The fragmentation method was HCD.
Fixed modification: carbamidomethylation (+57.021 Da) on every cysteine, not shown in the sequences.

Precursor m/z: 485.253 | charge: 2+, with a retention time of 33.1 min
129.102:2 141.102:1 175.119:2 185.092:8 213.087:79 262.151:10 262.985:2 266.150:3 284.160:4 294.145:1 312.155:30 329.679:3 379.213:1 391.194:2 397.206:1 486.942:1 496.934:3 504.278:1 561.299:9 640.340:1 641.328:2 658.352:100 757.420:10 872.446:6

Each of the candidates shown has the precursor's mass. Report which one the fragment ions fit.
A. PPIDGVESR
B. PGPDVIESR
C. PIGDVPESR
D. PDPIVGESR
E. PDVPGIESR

Option E, PDVPGIESR.

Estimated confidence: almost certain, 99%
Peak assignments:
658.352 y6
213.087 b2
312.155 b3
757.420 y7
262.151 y2
561.299 y5
185.092 a2
872.446 y8
284.160 a3
329.679 y6^2
175.119 y1
391.194 y3
641.328 y6-NH3
640.340 y6-H2O
379.213 y7^2
397.206 internal-PGIE
504.278 y4
294.145 b3-H2O